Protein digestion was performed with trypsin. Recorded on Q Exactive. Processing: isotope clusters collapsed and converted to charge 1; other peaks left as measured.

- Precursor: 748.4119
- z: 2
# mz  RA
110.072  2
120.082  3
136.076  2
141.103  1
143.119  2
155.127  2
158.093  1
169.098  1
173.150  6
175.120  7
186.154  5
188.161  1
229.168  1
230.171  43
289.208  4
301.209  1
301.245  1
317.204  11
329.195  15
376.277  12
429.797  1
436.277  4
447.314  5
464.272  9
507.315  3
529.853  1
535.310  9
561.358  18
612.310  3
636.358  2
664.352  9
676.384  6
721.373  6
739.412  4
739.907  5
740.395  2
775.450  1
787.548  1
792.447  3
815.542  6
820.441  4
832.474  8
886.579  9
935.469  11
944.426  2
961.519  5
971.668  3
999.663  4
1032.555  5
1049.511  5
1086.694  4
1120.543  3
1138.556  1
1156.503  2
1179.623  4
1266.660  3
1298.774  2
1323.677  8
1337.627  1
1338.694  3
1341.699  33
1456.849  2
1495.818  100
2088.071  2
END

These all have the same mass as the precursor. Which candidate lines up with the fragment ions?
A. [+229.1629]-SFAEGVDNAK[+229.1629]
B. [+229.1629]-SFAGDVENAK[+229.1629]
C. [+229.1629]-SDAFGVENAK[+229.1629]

A - [+229.1629]-SFAEGVDNAK[+229.1629].

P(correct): 0.99
Fragment assignments:
* 376.28 = y1
* 447.31 = y2
* 561.36 = y3
* 676.38 = y4
* 775.45 = y5
* 832.47 = y6
* 961.52 = y7
* 1032.56 = y8
* 1179.62 = y9
* 317.20 = b1
* 464.27 = b2
* 535.31 = b3
* 664.35 = b4
* 721.37 = b5
* 820.44 = b6
* 935.47 = b7
* 1049.51 = b8
* 1120.54 = b9
* 289.21 = a1
* 436.28 = a2
* 507.32 = a3
* 636.36 = a4
* 792.45 = a6
* 739.41 = precursor-H2O 2+
* 739.91 = precursor-NH3 2+
* 1495.82 = precursor
* 120.08 = F immonium
* 230.17 = cleaved tag